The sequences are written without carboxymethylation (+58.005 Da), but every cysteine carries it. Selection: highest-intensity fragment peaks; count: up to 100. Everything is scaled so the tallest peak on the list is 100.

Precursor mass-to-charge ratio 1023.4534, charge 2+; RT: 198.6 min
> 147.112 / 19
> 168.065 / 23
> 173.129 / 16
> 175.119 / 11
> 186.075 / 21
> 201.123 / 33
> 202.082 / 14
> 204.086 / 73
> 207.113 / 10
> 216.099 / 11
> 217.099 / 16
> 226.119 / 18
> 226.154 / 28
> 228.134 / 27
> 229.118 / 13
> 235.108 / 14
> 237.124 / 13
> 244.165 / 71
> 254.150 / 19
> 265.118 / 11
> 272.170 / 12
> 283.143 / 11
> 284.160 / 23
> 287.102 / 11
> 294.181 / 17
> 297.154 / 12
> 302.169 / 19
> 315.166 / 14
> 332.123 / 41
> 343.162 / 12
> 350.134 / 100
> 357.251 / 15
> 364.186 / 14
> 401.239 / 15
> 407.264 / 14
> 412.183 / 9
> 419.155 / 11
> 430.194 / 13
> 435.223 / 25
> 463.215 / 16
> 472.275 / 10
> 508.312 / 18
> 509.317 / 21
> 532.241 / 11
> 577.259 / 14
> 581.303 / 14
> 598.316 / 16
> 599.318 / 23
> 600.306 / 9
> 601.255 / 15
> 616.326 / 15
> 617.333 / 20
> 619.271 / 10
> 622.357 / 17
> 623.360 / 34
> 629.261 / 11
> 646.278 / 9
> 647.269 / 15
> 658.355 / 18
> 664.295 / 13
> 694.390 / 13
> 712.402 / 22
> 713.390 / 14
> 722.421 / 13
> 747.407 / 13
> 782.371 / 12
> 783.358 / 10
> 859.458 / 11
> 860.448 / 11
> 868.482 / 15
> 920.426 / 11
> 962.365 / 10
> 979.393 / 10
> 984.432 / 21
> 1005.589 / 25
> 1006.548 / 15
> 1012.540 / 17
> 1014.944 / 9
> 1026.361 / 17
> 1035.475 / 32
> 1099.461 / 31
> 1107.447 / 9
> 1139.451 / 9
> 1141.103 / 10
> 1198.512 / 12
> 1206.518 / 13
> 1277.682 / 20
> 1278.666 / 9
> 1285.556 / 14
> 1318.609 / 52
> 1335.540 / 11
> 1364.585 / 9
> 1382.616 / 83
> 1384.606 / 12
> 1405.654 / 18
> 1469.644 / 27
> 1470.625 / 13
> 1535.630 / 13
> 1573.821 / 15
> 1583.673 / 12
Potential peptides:
1) FSDLNSPSVDSDM(ox)YDLPK 99%
Modifications: oxidation on M13
Elemental formula: C88H132N20O34S
Precursor error: -0.6 ppm
Bond coverage: 14 of 17
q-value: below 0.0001
Neutral mass: 2044.892 Da
Residues the ladder does not order: F1-S2, S11-D12, M13-Y14
Fragment matches:
| m/z | ion |
|---|---|
| 147.112 | y1 |
| 244.165 | y2 |
| 357.251 | y3 |
| 472.275 | y4 |
| 782.371 | y6 |
| 984.432 | y8 |
| 1099.461 | y9 |
| 1198.512 | y10 |
| 1285.556 | y11 |
| 1382.616 | y12 |
| 1469.644 | y13 |
| 1583.673 | y14 |
| 235.108 | b2 |
| 350.134 | b3 |
| 463.215 | b4 |
| 577.259 | b5 |
| 664.295 | b6 |
| 226.154 | y2-H2O |
| 617.333 | y5-H2O |
| 1318.609 | y12-CH4SO |
| 1364.585 | y12-H2O |
| 1405.654 | y13-CH4SO |
| 217.099 | b2-H2O |
| 332.123 | b3-H2O |
| 646.278 | b6-H2O |
| 647.269 | b6-NH3 |
| 207.113 | a2 |
| 435.223 | a4 |
| 1014.944 | prec-NH3^2 |
| 284.160 | internal PSV |
| 297.154 | internal LNS-H2O |
| 315.166 | internal LNS |
| 343.162 | internal DLN |
| 430.194 | internal SDLN |

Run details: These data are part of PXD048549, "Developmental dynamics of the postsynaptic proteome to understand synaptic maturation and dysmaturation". Species listed for the study: Callithrix jacchus and Mus musculus. Recorded for this sample: health: normal; time: adult; extract: postsynaptic density fraction. Enzyme: trypsin. Instrument: Q Exactive HF-X, HCD.